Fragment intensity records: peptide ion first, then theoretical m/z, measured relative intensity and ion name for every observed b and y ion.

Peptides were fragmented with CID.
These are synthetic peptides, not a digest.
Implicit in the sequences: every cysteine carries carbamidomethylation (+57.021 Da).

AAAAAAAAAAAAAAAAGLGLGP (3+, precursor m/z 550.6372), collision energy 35
173.092 28 y2
214.119 5 b3
285.156 12 b4
286.176 28 y3
343.198 27 y4
356.193 23 b5
427.230 38 b6
456.282 24 y5
498.267 90 b7
513.303 100 y6
569.304 83 b8
584.340 31 y7
640.341 41 b9
655.377 36 y8
711.378 47 b10
726.414 18 y9
782.416 46 b11
797.452 10 y10
853.453 30 b12
868.489 2 y11
924.490 24 b13
939.526 1 y12
995.527 14 b14
1010.563 1 y13
1066.564 8 b15
1137.601 6 b16
1194.623 7 b17
1223.674 1 y16
1294.711 1 y17
1307.707 1 b18
1364.728 4 b19
1365.749 2 y18

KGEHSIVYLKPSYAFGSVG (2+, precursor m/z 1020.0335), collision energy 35
315.166 1 b3
452.225 7 b4
466.230 5 y5
506.759 1 y10²⁺
514.282 1 b9²⁺
537.267 1 y6
539.257 5 b5
563.301 4 y11²⁺
578.330 8 b10²⁺
652.341 12 b6
670.372 2 b12²⁺
694.366 14 y13²⁺
700.330 2 y7
751.410 33 b7
787.362 13 y8
787.422 13 b14²⁺
794.424 4 y15²⁺
860.956 22 b15²⁺
884.415 44 y9
889.467 11 b16²⁺
914.473 25 b8
927.475 11 y17²⁺
932.983 36 b17²⁺
982.517 100 b18²⁺
1012.510 6 y10
1027.557 43 b9

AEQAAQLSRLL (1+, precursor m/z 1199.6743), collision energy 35
400.183 3 b4
401.287 1 y3
471.220 6 b5
488.319 3 y4
599.278 5 b6
601.403 5 y5
712.362 12 b7
729.462 3 y6
799.394 4 b8
800.499 8 y7
871.536 7 y8
955.496 64 b9
999.595 100 y9
1068.580 27 b10
1128.637 1 y10

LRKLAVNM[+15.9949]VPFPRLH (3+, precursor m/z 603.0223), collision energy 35
213.135 1 y3²⁺
256.189 1 b4²⁺
269.161 1 y2
270.192 2 b2
335.195 1 y5²⁺
341.242 1 b6²⁺
383.722 13 y6²⁺
398.264 2 b7²⁺
398.287 2 b3
425.262 2 y3
433.256 2 y7²⁺
471.781 11 b8²⁺
506.773 1 y8²⁺
511.371 3 b4
521.315 45 b9²⁺
522.315 22 y4
563.795 6 y9²⁺
569.842 1 b10²⁺
582.409 5 b5
613.329 1 y10²⁺
643.376 3 b11²⁺
669.383 3 y5
681.477 8 b6
691.902 1 b12²⁺
705.390 1 y12²⁺
766.436 100 y6
769.437 4 y13²⁺
795.520 2 b7
826.495 8 b14²⁺
847.488 1 y14²⁺
865.504 4 y7
942.555 1 b8
1012.540 1 y8
1041.624 7 b9
1126.583 1 y9
1225.651 1 y10
1285.745 1 b11
1296.688 1 y11

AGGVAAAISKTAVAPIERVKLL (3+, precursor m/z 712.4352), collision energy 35
236.678 1 y4²⁺
245.186 4 y2
285.156 6 b4
356.193 8 b5
373.281 4 y3
379.250 1 y6²⁺
427.230 11 b6
435.792 2 y7²⁺
464.267 2 b11²⁺
472.349 3 y4
484.319 50 y8²⁺
498.267 13 b7
499.785 9 b12²⁺
519.837 20 y9²⁺
549.319 7 b13²⁺
569.371 11 y10²⁺
584.838 14 b14²⁺
604.890 10 y11²⁺
611.351 19 b8
628.450 11 y5
633.364 11 b15²⁺
655.414 31 y12²⁺
689.906 27 b16²⁺
698.383 39 b9
754.428 9 b17²⁺
757.493 11 y6
762.977 28 y14²⁺
819.519 32 y15²⁺
826.478 10 b10
832.478 8 b18²⁺
855.038 56 y16²⁺
870.577 20 y7
882.012 17 b19²⁺
890.556 63 y17²⁺
926.075 100 y18²⁺
927.526 19 b11
946.060 44 b20²⁺
967.630 89 y8
975.609 15 y19²⁺
998.563 14 b12
1002.602 29 b21²⁺
1004.120 9 y20²⁺
1032.631 1 y21²⁺
1038.667 23 y9
1097.631 11 b13
1137.735 7 y10
1168.668 13 b14
1208.772 3 y11
1265.721 1 b15
1309.820 2 y12
1378.805 1 b16
1437.915 1 y13
1507.848 1 b17

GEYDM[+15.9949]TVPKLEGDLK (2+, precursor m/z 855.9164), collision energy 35
260.197 7 y2
350.135 1 b3
375.224 2 y3
432.245 6 y4
450.263 1 y8²⁺
465.162 1 b4
499.798 1 y9²⁺
519.234 1 b9²⁺
550.322 2 y10²⁺
561.288 6 y5
612.197 2 b5
623.839 16 y11²⁺
640.297 7 b11²⁺
674.372 8 y6
681.353 8 y12²⁺
713.245 4 b6
726.322 4 b13²⁺
762.884 31 y13²⁺
782.864 4 b14²⁺
802.467 9 y7
812.313 19 b7
827.406 7 y14²⁺
899.520 100 y8
909.366 1 b8
998.588 13 y9
1037.461 1 b9
1099.636 14 y10
1150.545 3 b10
1246.671 3 y11
1279.588 8 b11
1336.609 2 b12
1361.698 2 y12
1451.636 32 b13
1524.761 1 y13
1564.720 5 b14

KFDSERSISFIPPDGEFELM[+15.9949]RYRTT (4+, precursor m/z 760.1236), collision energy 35
221.113 1 y2
255.129 1 b6³⁺
270.642 1 y4²⁺
276.171 1 b2
284.140 1 b7³⁺
304.140 1 b5²⁺
319.504 1 y7³⁺
362.518 1 y8³⁺
377.214 1 y3
382.190 1 b6²⁺
391.198 1 b3
399.868 1 b10³⁺
411.541 1 y9³⁺
422.211 1 y6²⁺
425.706 1 b7²⁺
437.563 1 b11³⁺
454.555 1 y10³⁺
473.563 1 y11³⁺
478.753 3 y7²⁺
482.248 3 b8²⁺
502.265 1 b13³⁺
511.905 1 y12³⁺
525.764 4 b9²⁺
540.278 1 y4
540.607 1 b14³⁺
543.274 1 y8²⁺
544.256 2 y13³⁺
559.614 1 b15³⁺
576.607 35 y14³⁺
599.299 10 b10²⁺
607.272 1 b5
614.301 1 y15³⁺
616.808 6 y9²⁺
651.651 1 b17³⁺
655.841 69 b11²⁺
663.324 1 y16³⁺
681.330 1 y10²⁺
692.335 1 y17³⁺
694.665 2 b18³⁺
696.379 2 y5
704.367 10 b12²⁺
709.840 33 y11²⁺
730.030 2 y18³⁺
732.360 2 b19³⁺
752.893 1 b13²⁺
763.373 1 b6
767.354 31 y12²⁺
810.407 6 b14²⁺
815.880 28 y13²⁺
833.406 9 b21³⁺
838.918 1 b15²⁺
843.414 1 y6
850.405 1 b7
854.088 1 y21³⁺
864.406 100 y14²⁺
883.099 13 y22³⁺
887.760 1 b22³⁺
903.439 3 b16²⁺
920.949 4 y15²⁺
921.441 25 y23³⁺
939.794 1 b23³⁺
956.498 1 y7
963.489 2 b8
970.464 67 y24³⁺
976.973 1 b17²⁺
994.483 3 y16²⁺
1037.999 8 y17²⁺
1041.494 1 b18²⁺
1050.521 1 b9
1085.541 1 y8
1094.541 1 y18²⁺
1138.057 1 y19²⁺
1171.554 1 b20²⁺
1197.590 4 b10
1232.609 1 y9
1249.605 1 b21²⁺
1280.629 1 y21²⁺
1310.674 18 b11
1331.136 1 b22²⁺
1361.652 1 y10
1381.658 1 y23²⁺
1407.727 1 b12
1409.187 1 b23²⁺
1418.673 1 y11
1455.192 1 y24²⁺
1504.779 1 b13
1533.700 1 y12
1727.806 1 y14

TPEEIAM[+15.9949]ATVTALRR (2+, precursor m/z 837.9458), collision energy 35
328.150 1 b3
331.220 1 y2
444.275 1 y8²⁺
444.304 1 y3
457.193 2 b4
515.341 1 y4
553.311 1 y10²⁺
570.277 2 b5
609.853 5 y11²⁺
616.389 2 y5
641.314 1 b6
674.374 9 y12²⁺
715.457 1 y6
738.896 12 y13²⁺
787.422 3 y14²⁺
788.349 3 b7
816.505 100 y7
859.387 1 b8
887.542 3 y8
960.434 1 b9
1034.578 1 y9
1059.503 1 b10
1105.615 3 y10
1160.550 1 b11
1218.699 1 y11
1231.588 1 b12
1344.672 1 b13
1347.741 1 y12
1476.784 1 y13
1500.773 3 b14

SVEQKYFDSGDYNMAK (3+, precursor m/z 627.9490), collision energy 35
187.108 4 b2
218.150 1 y2
232.120 1 y4²⁺
313.652 1 y5²⁺
316.150 1 b3
349.190 1 y3
368.187 1 b6²⁺
371.165 1 y6²⁺
399.676 1 y7²⁺
441.721 2 b7²⁺
443.192 6 y8²⁺
444.209 2 b4
463.233 3 y4
499.235 4 b8²⁺
500.706 3 y9²⁺
571.262 3 b10²⁺
572.304 2 b5
574.240 2 y10²⁺
626.297 1 y5
655.772 1 y11²⁺
719.819 7 y12²⁺
735.367 3 b6
741.324 6 y6
767.328 1 b13²⁺
783.848 13 y13²⁺
798.345 10 y7
832.849 2 b14²⁺
848.370 100 y14²⁺
868.367 3 b15²⁺
882.436 4 b7
885.377 6 y8
897.904 1 y15²⁺
997.463 3 b8
1000.404 4 y9
1084.495 1 b9
1141.516 1 b10
1147.472 1 y10
1256.543 1 b11
1310.536 1 y11
1419.606 1 b12
1438.631 1 y12